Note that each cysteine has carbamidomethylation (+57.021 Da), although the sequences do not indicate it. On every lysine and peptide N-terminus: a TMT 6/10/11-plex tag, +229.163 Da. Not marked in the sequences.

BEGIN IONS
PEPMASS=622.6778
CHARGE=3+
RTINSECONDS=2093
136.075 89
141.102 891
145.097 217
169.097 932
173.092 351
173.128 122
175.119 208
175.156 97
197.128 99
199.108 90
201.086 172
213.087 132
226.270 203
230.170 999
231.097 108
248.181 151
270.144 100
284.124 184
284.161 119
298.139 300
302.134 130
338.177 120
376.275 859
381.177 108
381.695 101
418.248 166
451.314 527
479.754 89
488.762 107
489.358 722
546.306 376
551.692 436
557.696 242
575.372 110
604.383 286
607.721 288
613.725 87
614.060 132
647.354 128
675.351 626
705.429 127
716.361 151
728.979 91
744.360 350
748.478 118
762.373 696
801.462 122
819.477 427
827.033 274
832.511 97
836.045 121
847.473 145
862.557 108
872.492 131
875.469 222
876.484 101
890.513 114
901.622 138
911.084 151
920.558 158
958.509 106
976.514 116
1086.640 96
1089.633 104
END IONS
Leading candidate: STQESLTAGGTDLK (almost certain, 99%)
Chemical formula: C73[13C]8H138N18[15N]2O29; Calculated monoisotopic mass: 1865.0148 Da; Precursor mass error: -1.7 ppm; Matched intensity: 44%; Organism: Homo sapiens; Measured neutral mass: 1865.012 Da; Stretches of unproven order: S1-T2
Peak identities: [(230.170, "cleaved tag"), (376.275, "y1"), (418.248, "b2"), (489.358, "y2"), (546.306, "b3"), (604.383, "y3"), (647.354, "a4"), (675.351, "b4"), (705.429, "y4"), (744.360, "b5-H2O"), (762.373, "b5"), (801.462, "y6-H2O"), (819.477, "y6"), (847.473, "a6"), (872.492, "y7-H2O"), (875.469, "b6"), (890.513, "y7"), (958.509, "b7-H2O"), (976.514, "b7"), (1086.640, "y9-H2O")]

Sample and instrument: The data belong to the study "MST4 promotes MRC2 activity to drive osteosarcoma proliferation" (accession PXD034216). The sample analysed here came from Homo sapiens. Digestion: trypsin. MS/MS on Orbitrap Fusion, fragmentation by HCD.